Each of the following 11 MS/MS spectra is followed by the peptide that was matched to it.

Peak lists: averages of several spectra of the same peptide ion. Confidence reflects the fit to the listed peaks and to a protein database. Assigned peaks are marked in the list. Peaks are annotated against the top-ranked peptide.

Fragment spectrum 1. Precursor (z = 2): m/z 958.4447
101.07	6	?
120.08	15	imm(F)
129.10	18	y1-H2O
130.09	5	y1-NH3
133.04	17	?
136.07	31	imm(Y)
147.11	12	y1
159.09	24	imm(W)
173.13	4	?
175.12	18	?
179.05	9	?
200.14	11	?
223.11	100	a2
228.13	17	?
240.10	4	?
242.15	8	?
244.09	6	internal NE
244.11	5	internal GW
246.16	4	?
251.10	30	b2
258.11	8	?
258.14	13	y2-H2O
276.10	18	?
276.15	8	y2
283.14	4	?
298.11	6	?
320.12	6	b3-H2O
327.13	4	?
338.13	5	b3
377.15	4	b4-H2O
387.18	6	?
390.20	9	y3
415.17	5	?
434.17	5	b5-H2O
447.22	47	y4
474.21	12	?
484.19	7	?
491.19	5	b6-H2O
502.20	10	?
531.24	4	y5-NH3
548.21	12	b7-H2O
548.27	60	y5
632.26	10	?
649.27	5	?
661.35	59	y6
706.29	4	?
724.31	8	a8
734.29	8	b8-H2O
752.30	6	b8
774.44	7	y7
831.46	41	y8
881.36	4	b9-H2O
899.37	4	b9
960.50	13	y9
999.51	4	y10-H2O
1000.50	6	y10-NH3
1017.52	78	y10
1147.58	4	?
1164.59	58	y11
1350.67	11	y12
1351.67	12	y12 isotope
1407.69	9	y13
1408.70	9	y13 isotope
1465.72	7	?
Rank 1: SYSGGGGWFGEGILTGNEK, 0.99

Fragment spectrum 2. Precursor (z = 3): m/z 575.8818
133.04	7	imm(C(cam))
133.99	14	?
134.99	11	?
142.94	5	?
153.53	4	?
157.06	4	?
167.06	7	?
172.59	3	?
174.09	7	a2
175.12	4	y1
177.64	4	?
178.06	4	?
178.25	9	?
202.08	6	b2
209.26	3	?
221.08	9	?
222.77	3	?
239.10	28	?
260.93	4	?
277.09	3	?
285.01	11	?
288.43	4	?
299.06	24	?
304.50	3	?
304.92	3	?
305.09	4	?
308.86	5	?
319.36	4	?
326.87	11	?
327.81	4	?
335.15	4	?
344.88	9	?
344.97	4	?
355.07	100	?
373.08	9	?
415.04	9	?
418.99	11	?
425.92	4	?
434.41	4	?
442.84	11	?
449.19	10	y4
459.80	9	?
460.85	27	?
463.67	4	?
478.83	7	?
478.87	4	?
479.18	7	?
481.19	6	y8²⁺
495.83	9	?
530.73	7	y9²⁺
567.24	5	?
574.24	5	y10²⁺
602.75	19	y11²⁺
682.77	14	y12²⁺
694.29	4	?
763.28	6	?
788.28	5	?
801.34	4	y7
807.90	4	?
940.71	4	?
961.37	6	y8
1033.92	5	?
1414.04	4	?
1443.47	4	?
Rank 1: NSC[+57.0215]C[+57.0215]GSVC[+57.0215]SHQGC[+57.0215]GR, 0.99

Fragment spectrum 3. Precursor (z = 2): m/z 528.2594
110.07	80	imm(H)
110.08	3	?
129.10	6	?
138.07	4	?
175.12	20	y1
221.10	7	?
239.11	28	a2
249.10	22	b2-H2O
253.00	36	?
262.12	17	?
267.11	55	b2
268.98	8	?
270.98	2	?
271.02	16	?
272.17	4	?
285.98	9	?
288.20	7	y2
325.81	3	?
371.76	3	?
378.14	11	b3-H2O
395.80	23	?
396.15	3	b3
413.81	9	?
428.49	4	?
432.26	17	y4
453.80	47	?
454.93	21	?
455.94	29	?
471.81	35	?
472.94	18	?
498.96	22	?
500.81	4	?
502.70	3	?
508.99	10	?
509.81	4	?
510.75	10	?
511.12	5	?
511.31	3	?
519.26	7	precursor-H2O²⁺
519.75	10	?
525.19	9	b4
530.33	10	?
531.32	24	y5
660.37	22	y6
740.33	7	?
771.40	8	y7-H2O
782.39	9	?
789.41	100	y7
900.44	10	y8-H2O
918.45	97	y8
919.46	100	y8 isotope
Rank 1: HEEEVGSLR, 0.99

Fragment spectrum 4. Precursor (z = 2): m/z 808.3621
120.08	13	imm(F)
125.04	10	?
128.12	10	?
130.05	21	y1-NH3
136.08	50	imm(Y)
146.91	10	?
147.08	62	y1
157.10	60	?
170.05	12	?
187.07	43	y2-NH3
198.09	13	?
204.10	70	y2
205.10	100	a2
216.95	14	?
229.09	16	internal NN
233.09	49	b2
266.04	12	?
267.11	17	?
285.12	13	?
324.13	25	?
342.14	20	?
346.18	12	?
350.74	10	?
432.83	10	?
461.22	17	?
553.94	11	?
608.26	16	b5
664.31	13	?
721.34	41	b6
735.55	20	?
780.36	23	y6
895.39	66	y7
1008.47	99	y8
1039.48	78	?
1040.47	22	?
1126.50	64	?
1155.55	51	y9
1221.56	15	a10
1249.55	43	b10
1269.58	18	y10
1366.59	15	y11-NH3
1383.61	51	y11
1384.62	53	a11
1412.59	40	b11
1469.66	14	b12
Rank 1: TMNNFLDREQYGQ, 0.99

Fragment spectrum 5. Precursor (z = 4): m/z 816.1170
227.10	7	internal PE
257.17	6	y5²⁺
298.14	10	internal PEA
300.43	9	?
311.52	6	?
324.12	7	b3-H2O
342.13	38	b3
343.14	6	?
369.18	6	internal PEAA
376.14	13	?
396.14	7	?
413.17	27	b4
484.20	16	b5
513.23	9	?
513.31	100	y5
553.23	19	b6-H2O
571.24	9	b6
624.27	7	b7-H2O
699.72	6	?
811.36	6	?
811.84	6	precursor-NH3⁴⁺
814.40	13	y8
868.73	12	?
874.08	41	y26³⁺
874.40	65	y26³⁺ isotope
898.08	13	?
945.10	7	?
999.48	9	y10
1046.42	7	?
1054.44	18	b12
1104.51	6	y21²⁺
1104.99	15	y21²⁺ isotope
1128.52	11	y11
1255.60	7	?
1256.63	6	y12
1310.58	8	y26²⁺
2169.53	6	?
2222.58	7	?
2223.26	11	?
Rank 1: DPEAASAPGSGNPC[+57.0215]HEASAAQKENAGEDPGLAR, 0.90

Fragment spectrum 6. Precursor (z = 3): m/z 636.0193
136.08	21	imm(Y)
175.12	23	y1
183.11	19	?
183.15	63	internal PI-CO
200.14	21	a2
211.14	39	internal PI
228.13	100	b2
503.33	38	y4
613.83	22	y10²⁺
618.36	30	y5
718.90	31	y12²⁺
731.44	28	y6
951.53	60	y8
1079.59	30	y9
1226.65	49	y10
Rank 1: INLEPIFQGYIDSLKR, 0.99

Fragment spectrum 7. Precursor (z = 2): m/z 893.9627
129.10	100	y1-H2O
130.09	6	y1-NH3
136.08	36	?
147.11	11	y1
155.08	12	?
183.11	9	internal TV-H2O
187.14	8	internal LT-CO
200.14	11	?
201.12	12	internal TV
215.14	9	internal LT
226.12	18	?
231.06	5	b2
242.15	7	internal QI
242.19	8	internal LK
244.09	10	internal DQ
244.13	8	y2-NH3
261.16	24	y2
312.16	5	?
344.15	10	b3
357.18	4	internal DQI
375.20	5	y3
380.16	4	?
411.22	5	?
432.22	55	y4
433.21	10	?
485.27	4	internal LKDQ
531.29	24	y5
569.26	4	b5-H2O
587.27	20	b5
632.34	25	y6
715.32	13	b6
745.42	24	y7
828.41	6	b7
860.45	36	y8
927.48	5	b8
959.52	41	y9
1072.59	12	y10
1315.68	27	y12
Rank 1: DDLKDQIVDLTVGNNK, 0.99

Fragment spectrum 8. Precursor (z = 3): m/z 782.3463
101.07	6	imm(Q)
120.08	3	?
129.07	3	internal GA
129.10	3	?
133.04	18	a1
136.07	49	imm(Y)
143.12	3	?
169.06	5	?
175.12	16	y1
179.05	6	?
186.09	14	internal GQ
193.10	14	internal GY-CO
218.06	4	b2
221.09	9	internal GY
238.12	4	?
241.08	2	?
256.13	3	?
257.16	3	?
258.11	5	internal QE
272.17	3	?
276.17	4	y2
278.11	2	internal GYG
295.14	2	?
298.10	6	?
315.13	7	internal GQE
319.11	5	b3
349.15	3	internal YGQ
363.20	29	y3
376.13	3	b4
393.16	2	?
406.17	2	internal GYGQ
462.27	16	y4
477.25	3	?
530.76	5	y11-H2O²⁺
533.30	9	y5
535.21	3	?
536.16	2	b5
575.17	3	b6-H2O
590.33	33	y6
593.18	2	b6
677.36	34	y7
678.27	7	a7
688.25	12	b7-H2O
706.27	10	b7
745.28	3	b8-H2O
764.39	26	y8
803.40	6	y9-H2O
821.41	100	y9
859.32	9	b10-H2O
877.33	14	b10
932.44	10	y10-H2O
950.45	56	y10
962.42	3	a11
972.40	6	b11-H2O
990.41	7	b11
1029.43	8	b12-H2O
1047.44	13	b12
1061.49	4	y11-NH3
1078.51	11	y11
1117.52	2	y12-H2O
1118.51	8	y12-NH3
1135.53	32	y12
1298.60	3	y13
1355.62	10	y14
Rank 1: C[+57.0215]GTGC[+57.0215]GIGGGIGYGQEGSSGAVSTR, 0.99

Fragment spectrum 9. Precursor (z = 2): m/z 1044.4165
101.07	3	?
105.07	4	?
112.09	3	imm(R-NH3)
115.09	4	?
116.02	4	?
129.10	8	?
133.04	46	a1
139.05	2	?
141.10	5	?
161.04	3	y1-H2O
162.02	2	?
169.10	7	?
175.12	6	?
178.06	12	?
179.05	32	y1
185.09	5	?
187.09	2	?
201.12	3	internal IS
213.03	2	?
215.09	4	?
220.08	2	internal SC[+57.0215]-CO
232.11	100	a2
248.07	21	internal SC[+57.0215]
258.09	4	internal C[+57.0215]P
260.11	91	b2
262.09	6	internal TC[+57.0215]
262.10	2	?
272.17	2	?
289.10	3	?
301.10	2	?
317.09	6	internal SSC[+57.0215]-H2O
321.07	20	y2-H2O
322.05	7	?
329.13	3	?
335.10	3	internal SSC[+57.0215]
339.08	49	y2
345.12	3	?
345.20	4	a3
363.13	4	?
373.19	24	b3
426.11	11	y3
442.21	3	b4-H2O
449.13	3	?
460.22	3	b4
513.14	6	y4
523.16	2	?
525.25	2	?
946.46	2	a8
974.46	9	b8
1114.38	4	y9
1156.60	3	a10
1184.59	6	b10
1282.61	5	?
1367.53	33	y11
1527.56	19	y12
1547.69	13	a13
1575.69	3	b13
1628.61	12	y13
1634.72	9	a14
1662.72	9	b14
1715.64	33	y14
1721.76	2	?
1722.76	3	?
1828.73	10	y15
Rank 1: C[+57.0215]VISTC[+57.0215]PRPLC[+57.0215]C[+57.0215]ASSC[+57.0215]C[+57.0215], 0.99

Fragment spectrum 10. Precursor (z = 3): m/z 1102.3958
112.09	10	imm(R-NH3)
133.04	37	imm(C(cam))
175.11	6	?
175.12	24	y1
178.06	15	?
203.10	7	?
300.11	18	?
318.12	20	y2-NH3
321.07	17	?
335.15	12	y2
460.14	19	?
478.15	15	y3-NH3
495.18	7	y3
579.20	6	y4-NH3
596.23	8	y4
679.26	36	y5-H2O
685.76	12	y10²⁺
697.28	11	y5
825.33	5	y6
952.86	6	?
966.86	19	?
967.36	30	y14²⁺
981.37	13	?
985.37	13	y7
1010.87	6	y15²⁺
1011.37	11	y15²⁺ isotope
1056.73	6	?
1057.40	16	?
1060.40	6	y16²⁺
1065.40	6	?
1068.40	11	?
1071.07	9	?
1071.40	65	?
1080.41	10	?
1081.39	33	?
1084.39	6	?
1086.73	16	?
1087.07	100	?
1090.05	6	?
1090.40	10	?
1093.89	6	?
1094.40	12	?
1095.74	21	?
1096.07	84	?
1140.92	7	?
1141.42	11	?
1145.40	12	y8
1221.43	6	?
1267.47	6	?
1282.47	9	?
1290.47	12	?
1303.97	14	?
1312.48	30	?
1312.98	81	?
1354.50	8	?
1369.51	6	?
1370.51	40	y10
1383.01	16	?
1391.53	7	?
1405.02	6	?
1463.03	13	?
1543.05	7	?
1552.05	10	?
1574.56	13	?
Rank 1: PTC[+57.0215]C[+57.0215]C[+57.0215]PSYC[+57.0215]VSSC[+57.0215]C[+57.0215]RPQC[+57.0215]C[+57.0215]QTTC[+57.0215]C[+57.0215]R, 0.99

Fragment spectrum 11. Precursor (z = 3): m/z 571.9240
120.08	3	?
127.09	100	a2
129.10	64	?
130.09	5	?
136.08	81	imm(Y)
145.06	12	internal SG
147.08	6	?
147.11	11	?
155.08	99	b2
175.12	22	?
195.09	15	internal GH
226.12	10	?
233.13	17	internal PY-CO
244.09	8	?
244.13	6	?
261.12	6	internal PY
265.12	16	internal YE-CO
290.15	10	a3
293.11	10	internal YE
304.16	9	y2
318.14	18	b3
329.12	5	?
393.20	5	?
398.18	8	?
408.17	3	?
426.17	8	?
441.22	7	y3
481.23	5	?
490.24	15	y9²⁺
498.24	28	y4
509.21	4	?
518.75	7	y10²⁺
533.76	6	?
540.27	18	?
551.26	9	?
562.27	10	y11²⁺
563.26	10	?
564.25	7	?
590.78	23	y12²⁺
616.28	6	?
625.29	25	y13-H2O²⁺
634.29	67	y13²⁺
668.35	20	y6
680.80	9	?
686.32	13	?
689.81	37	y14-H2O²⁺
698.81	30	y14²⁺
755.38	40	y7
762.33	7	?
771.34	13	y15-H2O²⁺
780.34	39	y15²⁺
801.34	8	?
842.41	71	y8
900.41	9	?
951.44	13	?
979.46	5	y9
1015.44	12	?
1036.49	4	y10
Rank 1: GPYESGSGHSSGLGHRE, 0.99

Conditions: Sample organism: Homo sapiens. Fragmentation technique: HCD.